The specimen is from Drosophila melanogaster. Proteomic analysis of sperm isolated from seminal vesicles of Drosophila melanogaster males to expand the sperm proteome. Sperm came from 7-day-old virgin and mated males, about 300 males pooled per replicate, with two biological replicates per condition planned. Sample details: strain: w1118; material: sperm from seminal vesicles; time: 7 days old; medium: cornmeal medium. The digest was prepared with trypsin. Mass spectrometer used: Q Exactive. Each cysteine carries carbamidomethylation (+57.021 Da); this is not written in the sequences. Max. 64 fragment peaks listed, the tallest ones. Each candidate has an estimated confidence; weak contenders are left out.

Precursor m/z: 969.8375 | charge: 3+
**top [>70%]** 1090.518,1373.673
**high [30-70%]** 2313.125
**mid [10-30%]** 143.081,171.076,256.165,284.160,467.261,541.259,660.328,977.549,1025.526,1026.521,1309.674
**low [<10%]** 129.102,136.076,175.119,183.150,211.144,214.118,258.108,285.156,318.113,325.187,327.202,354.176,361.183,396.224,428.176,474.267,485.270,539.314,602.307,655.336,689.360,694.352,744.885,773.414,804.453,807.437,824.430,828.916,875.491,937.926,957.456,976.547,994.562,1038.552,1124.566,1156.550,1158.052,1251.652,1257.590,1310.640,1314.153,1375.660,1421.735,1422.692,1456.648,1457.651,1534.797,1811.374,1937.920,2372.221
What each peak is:
y1 +R	175.119
y3 +GE	361.183
y4 +I	474.267
y6 +GE	660.328
y7 +I	773.414
y10 +P[Oxidation]GM[Oxidation]	1090.518
y11^2+ +L	602.307
y13 +P[Oxidation]G	1373.673
y16^2+ +P[Oxidation]GI	828.916
y19^2+ +P[Oxidation]GS	957.456
b11	994.562
b14 +P[Oxidation]GS	1251.652
b16 +P[Oxidation]G	1421.735
y10-64	1026.521
y13-64	1309.674
b9-17	807.437
b11-18	976.547
b11-17	977.549
internal P[Oxidation]G-28	143.081
internal P[Oxidation]G	171.076
internal P[Oxidation]GS	258.108
internal GLP[Oxidation]	284.160
internal LGN	285.156
internal P[Oxidation]GM[Oxidation]	318.113
internal P[Oxidation]GSP[Oxidation]G	428.176
internal P[Oxidation]GSP[Oxidation]GI	541.259
Peptide matches:
1. GLLGNAGLQGLP[Oxidation]GSP[Oxidation]GIP[Oxidation]GLP[Oxidation]GM[Oxidation]IGEIGER [40%]